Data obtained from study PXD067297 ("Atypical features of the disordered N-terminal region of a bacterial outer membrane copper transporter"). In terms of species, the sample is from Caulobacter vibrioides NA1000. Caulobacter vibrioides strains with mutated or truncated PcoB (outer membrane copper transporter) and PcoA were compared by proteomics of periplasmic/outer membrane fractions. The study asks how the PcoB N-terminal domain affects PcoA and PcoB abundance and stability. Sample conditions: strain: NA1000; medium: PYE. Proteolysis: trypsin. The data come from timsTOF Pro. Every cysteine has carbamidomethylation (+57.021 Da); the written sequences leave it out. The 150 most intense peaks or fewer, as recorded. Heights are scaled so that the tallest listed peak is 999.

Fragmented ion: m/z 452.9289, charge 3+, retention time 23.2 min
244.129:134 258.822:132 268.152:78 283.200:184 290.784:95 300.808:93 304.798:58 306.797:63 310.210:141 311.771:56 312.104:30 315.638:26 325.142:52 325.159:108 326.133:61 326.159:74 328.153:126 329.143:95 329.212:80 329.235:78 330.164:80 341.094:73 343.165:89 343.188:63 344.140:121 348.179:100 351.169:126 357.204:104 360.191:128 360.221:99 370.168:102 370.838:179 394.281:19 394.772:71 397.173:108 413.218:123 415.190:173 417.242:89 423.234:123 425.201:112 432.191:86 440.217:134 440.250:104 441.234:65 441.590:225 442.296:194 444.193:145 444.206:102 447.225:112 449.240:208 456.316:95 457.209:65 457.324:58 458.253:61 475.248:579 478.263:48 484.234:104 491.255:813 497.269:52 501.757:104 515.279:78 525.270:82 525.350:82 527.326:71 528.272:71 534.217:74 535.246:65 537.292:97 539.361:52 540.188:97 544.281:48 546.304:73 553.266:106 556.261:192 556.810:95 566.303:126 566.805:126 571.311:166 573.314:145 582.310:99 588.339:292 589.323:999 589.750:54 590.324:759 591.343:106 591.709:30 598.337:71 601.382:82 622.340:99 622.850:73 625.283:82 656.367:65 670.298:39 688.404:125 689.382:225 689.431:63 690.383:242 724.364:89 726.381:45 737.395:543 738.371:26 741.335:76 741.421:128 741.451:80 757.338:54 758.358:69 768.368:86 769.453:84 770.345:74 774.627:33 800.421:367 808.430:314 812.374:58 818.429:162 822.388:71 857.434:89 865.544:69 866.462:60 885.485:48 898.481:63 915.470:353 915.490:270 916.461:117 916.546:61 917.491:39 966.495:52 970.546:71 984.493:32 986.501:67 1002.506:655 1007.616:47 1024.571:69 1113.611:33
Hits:
- IIKSPETLDNVK - almost certain, 99%
Modifications: none
Calculated monoisotopic mass: 1355.7660 Da
Mass error: -0.9 ppm
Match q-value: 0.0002
Taxon: Caulobacter vibrioides
Observed mass: 1355.765 Da
Ion assignments: 329.143 [int. DNV], 330.164 [int. TLD], 360.221 [y3], 441.234 [int. PETL], 442.296 [b4], 444.206 [int. TLDN], 449.240 [y8-H2O++], 475.248 [y4], 501.757 [y9++], 539.361 [b5], 556.261 [int. PETLD], 556.810 [y10-H2O++], 571.311 [y5-NH3], 588.339 [y5], 622.340 [y11++], 670.298 [int. PETLDN], 689.382 [y6], 741.451 [a7], 769.453 [b7], 800.421 [y7-H2O], 818.429 [y7], 915.470 [y8], 984.493 [y9-H2O], 1002.506 [y9]